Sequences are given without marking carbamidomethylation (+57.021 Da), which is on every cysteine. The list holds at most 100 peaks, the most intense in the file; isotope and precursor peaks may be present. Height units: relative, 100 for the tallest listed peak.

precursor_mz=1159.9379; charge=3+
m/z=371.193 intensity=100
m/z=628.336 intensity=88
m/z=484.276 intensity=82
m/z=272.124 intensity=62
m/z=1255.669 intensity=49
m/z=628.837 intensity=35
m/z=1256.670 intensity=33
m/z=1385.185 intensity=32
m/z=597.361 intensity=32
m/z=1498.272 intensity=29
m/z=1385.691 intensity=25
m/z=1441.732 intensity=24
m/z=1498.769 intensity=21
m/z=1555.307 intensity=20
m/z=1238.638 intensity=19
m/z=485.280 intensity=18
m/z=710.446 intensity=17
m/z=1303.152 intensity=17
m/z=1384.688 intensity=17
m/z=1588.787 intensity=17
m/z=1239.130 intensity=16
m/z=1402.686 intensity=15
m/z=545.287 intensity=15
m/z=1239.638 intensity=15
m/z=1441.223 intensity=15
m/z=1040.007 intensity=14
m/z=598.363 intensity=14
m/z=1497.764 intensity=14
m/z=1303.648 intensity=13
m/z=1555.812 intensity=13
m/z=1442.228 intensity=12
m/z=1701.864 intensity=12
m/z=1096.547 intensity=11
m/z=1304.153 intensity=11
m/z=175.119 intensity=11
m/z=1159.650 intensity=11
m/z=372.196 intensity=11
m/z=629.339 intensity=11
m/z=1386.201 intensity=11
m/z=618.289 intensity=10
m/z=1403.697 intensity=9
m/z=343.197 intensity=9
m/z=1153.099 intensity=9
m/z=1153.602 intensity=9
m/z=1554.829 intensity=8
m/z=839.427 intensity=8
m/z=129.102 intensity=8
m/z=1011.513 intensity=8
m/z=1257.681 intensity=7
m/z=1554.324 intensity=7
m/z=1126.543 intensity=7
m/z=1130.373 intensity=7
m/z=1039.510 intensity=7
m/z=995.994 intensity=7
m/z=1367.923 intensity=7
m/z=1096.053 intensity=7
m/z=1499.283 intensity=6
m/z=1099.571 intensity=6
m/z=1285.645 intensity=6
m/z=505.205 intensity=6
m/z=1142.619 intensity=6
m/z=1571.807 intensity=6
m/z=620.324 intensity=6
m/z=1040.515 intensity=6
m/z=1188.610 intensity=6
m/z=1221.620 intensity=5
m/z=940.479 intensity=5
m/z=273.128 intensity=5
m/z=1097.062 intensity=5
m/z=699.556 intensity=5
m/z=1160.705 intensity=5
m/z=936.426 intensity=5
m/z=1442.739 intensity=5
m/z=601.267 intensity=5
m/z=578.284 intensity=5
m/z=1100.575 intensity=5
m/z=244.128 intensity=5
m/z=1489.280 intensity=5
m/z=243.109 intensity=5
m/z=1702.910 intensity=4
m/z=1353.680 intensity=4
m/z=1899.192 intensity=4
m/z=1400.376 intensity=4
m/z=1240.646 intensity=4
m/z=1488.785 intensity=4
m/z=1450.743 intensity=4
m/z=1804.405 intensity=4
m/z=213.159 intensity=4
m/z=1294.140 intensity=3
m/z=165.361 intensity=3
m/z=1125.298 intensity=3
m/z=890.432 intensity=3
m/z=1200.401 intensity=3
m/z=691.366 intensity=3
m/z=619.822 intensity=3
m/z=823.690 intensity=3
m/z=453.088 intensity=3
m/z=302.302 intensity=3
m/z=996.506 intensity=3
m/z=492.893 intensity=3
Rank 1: [Carbamyl]-DLVILLYETALLSSGFSLEDPQTHANRIYR
Probability correct: 0.90
Could also be: n/a
Modified residues: carbamylation on the N-terminus; Matched intensity: 74%; Bonds covered: 12 of 29; Measured neutral mass: 3476.792 Da; Residues whose order the peaks leave open: D1-L2, T9-L11, S14-D20, P21-Y29
Ion assignments:
y1	175.119
internal-LV	213.159
a2	244.128
b2	272.124
b2 13C	273.128
a3	343.197
b3	371.193
b3 13C	372.196
b4	484.276
b4 13C	485.280
b5	597.361
b5 13C	598.363
y10-NH3 2+	619.822
y10 2+	628.336
y10 2+ 13C	628.837
y10 2+ 13C2	629.339
b6	710.446
y17 2+	995.994
y18 2+	1039.510
y18 2+ 13C	1040.007
y18 2+ 13C2	1040.515
y19 2+	1096.053
y19 2+ 13C	1096.547
y22 2+	1238.638
y22 2+ 13C	1239.130
y22 2+ 13C2	1239.638
y10	1255.669
y10 13C	1256.670
y10 13C2	1257.681
y23-H2O 2+	1294.140
y23 2+	1303.152
y23 2+ 13C	1303.648
y23 2+ 13C2	1304.153
y11-NH3	1353.680
y24 2+	1384.688
y24 2+ 13C	1385.185
y24 2+ 13C2	1385.691
y24 2+ 13C3	1386.201
y25 2+	1441.223
y25 2+ 13C	1441.732
y25 2+ 13C2	1442.228
y25 2+ 13C3	1442.739
y26 2+	1497.764
y26 2+ 13C	1498.272
y26 2+ 13C2	1498.769
y26 2+ 13C3	1499.283
y27 2+	1554.324
y27 2+ 13C	1554.829

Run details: Sample from Homo sapiens. Conditions of this sample: clinical group: histologically normal; time: fetal; material: ovary; extract: basic reversed-phase peptide fractionation; method: basic reversed-phase fractionation, LTQ Orbitrap Elite; fraction: 03. The proteins underwent trypsin digestion. The experiment used HCD for fragmentation.